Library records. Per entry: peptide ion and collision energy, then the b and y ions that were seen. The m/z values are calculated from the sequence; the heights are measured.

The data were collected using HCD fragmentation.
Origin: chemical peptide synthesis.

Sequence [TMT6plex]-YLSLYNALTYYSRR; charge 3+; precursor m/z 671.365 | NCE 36
175.119 59 y1+
291.161 4 y4++
372.693 7 y5++
393.234 21 b1+
418.252 8 y3+
423.217 16 y6++
479.759 8 y7++
506.318 21 b2+
581.315 9 y4+
593.350 42 b3+
653.831 4 y10++
706.434 100 b4+
744.379 10 y5+
753.889 10 y12++
810.431 25 y13++
845.426 24 y6+
869.497 51 b5+
919.488 25 b13++
958.510 12 y7+
983.540 31 b6+
1054.577 34 b7+
1167.661 6 b8+
1268.709 5 b9+

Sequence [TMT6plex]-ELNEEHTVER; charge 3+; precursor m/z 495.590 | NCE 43
175.119 100 y1+
304.162 21 y2+
321.172 23 y5++
359.213 98 b1+
403.230 39 y3+
450.215 2 y7++
472.297 61 b2+
491.246 9 b6++
504.278 99 y4+
507.236 1 y8++
541.769 3 b7++
586.340 71 b3+
641.337 31 y5+
715.382 42 b4+
770.379 6 y6+
844.425 22 b5+
899.422 3 y7+
1013.465 2 y8+

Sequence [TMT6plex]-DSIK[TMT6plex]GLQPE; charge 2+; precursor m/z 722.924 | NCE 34
148.060 3 y1+
245.113 35 y2+
345.197 17 b1+
432.229 9 b2+
451.789 11 b4++
480.300 21 b5++
536.842 41 b6++
600.871 100 b7++
649.398 2 b8++
900.535 4 y6+
902.571 3 b4+
959.593 5 b5+
1072.677 5 b6+
1100.651 3 y8+
1200.735 5 b7+

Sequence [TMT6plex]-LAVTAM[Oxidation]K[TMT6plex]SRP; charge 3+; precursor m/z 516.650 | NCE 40
116.071 47 y1+
272.172 17 y2+
343.254 67 b1+
358.734 28 y4++
359.204 17 y3+
414.291 97 b2+
513.360 100 b3+
595.373 11 b7++
603.347 14 y9++
614.407 56 b4+
638.889 6 b8++
685.445 36 b5+
716.462 8 y4+

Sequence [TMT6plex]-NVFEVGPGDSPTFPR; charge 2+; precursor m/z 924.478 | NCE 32
175.119 6 y1+
272.172 10 y2+
344.213 28 b1+
419.240 3 y3+
443.282 32 b2+
590.350 19 b3+
617.341 9 y5+
704.373 100 y6+
719.393 47 b4+
818.461 34 b5+
875.482 21 b6+
973.474 14 y9+
1029.557 2 b8+
1030.495 35 y10+
1129.564 19 y11+
1144.584 41 b9+
1231.616 7 b10+
1258.606 12 y12+
1405.675 19 y13+
1429.716 2 b12+
1504.743 8 y14+
1576.785 3 b13+
1673.837 2 b14+

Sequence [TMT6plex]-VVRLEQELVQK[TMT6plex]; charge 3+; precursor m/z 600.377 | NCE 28
292.708 18 b3++
302.205 5 y3++
329.239 7 b1+
376.276 50 y1+
413.771 68 b5++
477.800 15 b6++
504.334 95 y2+
542.322 98 b7++
598.864 100 b8++
603.403 70 y3+
648.398 61 b9++
712.427 23 b10++
716.487 36 y4+
735.946 22 y10++
973.588 21 y6+

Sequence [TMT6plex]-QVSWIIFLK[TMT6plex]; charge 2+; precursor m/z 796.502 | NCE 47
358.229 100 b1+
376.276 40 y1+
457.297 39 b2+
489.360 23 y2+
544.329 59 b3+
636.428 19 y3+
730.409 36 b4+
749.512 11 y4+
843.493 19 b5+
862.596 4 y5+
956.577 5 b6+

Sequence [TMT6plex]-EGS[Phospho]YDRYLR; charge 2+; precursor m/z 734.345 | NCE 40
175.119 100 y1+
288.203 19 y2+
359.213 78 b1+
416.234 58 b2+
451.266 68 y3+

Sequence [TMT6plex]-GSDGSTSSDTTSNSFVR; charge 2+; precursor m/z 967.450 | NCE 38
175.119 52 y1+
274.187 7 y2+
287.192 17 b1+
374.224 13 b2+
421.256 7 y3+
489.251 100 b3+
508.288 10 y4+
546.272 10 b4+
622.331 6 y5+
633.304 15 b5+
709.363 7 y6+
734.352 12 b6+
810.410 6 y7+
821.384 10 b7+
908.416 7 b8+
911.458 55 y8+
1023.443 32 b9+
1026.485 4 y9+
1113.517 5 y10+
1124.490 7 b10+
1200.549 7 y11+
1225.538 5 b11+
1301.597 4 y12+
1312.570 3 b12+
1388.629 2 y13+
1426.613 3 b13+
1445.650 28 y14+
1513.645 2 b14+
1560.677 2 y15+
1647.709 2 y16+
1660.714 1 b15+
1759.782 3 b16+

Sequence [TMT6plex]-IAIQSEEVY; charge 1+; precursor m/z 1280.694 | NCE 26
343.254 33 b1+
414.291 45 b2+
527.375 71 b3+
655.434 61 b4+
742.466 27 b5+
754.325 2 y6+
867.409 1 y7+
871.509 43 b6+
938.447 1 y8+
1000.551 84 b7+
1099.620 100 b8+

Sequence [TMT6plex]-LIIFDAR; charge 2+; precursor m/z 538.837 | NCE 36
175.119 21 y1+
246.156 100 y2+
343.254 28 b1+
361.183 3 y3+
456.338 30 b2+
508.251 3 y4+
569.422 28 b3+
621.336 7 y5+
716.491 8 b4+
734.420 14 y6+
831.518 61 b5+
902.555 6 b6+